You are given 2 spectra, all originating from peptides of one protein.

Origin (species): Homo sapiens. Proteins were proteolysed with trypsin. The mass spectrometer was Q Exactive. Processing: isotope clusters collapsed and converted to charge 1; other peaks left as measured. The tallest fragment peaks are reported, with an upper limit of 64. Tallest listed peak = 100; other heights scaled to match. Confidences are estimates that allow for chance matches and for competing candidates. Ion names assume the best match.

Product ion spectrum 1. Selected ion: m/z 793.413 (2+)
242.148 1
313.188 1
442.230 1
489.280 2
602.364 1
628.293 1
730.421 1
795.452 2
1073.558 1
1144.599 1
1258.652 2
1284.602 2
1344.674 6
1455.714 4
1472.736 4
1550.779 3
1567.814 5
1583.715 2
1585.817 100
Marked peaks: 242.148: b2; 313.188: b3; 442.230: b4; 489.280: y4; 602.364: y5; 628.293: b6; 730.421: y6; 1073.558: y9; 1144.599: y10; 1344.674: y12; 1455.714: y13-NH3; 1472.736: y13; 1585.817: parent
Ranking:
* LQAEADDLQIREGK, 0.99

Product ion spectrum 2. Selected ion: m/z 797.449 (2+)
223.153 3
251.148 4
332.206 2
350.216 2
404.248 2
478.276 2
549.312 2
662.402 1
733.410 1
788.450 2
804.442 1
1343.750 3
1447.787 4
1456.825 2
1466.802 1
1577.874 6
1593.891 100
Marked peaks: 223.153: a2; 251.148: b2; 332.206: b3-H2O; 350.216: b3; 404.248: y3; 478.276: b4; 549.312: b5; 662.402: b6; 733.410: y6; 788.450: parent-H2O 2+; 804.442: y7; 1343.750: y12; 1447.787: b13; 1456.825: y13; 1593.891: parent
Ranking:
* HLVQALQASLEKEK, 0.99

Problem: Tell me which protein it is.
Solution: Golgin subfamily A member 3 (GOLGA3, Q08378).

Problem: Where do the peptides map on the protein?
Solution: HLVQALQASLEKEK (1172-1185), LQAEADDLQIREGK (1233-1246).

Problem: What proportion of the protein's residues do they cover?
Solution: 28 of 1498 residues covered (2%).